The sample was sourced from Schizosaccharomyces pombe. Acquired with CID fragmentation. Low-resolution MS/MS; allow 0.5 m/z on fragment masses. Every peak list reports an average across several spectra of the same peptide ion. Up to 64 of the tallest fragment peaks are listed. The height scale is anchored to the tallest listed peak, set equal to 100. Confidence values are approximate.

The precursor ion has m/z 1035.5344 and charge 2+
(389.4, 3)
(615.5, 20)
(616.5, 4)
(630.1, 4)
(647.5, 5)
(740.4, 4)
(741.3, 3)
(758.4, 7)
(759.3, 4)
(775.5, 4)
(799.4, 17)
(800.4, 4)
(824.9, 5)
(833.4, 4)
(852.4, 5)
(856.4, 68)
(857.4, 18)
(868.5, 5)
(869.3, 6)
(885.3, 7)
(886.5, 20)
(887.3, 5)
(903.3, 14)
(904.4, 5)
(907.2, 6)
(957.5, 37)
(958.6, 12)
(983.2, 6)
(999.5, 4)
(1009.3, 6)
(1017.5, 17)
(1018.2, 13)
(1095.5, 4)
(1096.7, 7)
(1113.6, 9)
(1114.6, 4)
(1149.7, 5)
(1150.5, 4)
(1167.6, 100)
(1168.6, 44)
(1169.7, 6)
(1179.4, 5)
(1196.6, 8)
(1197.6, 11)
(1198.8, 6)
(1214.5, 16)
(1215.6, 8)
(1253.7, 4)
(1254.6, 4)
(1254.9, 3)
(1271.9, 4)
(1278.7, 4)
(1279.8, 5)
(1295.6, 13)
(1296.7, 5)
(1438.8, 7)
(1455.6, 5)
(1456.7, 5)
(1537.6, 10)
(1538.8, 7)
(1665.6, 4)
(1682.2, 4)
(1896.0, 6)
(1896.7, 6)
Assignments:
389.4 y3 +TIR
615.5 y5 +PE
799.4 y7 +PS
856.4 y8 +G
957.5 y9 +T
1167.6 y11 +PL
1295.6 y12 +Q
1537.6 y14 +NQ
833.4 y15 2+ +Q
907.2 y16 2+ +F
775.5 b7
903.3 b8 +Q
1113.6 b10 +PL
1214.5 b11 +T
1455.6 b14 +GPS
1896.0 b18
1149.7 y11-H2O
1278.7 y12-NH3
630.1 b6-NH3
758.4 b7-NH3
885.3 b8-H2O
886.5 b8-NH3
1095.5 b10-H2O
1096.7 b10-NH3
1196.6 b11-H2O
1197.6 b11-NH3
1253.7 b12-H2O
1438.8 b14-NH3
616.5 y5 iso1
759.3 b7-NH3 iso1
800.4 y7 iso1
857.4 y8 iso1
904.4 b8 iso1
958.6 y9 iso1
1114.6 b10 iso1
1168.6 y11 iso1
1215.6 b11 iso1
1296.7 y12 iso1
1456.7 b14 iso1
Peptide call: SGLFQNQQPLTGPSPETIR
ID confidence: confident
Modified residues: none; Calculated mass: 2069.0542 Da; Intensity explained: 79%